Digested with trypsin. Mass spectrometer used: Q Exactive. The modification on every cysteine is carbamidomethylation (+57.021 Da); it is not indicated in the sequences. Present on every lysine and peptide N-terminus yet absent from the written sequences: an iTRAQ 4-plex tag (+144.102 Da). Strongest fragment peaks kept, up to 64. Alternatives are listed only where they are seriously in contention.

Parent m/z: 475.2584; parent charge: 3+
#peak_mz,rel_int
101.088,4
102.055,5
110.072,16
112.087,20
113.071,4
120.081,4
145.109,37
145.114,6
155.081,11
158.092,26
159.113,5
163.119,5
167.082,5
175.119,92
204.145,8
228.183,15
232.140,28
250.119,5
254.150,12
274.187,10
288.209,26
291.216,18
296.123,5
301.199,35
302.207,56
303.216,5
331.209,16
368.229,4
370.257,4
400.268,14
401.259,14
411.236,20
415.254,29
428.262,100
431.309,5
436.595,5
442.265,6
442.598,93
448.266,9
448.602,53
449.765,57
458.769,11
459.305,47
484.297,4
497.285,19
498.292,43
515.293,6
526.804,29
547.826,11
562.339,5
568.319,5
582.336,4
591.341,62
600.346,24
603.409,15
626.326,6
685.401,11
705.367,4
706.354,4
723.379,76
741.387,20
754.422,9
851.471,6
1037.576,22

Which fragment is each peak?
* 175.12 = y1 +R
* 274.19 = y2 +V
* 428.26 = y4 +PG
* 232.14 = b1 +S
* 331.21 = b2 +V
* 603.41 = b3 +K
* 302.21 = b3++
* 415.25 = b5++ +PE
* 158.09 = y1-NH3
* 411.24 = y4-NH3
* 497.29 = y5-H3PO4
* 626.33 = y6-H3PO4
* 723.38 = y7-H3PO4
* 547.83 = y9-H3PO4++
* 449.77 = b6-H3PO4++
* 498.29 = b7-H3PO4++
* 526.80 = b8-H3PO4++
* 204.15 = a1
* 303.22 = a2
* 442.60 = precursor-H3PO4+++
* 155.08 = internal PG
* 254.15 = internal PGV
* 370.26 = internal KP
* 102.06 = imm E
* 112.09 = imm R-NH3
* 145.11 = tag ion

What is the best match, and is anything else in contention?
SVKPES(ph)PGVR (0.99)

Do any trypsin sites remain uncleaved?
None present.

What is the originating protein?
Mitogen-activated protein kinase kinase kinase 1 (Map3k1, P53349), residues 256 to 265.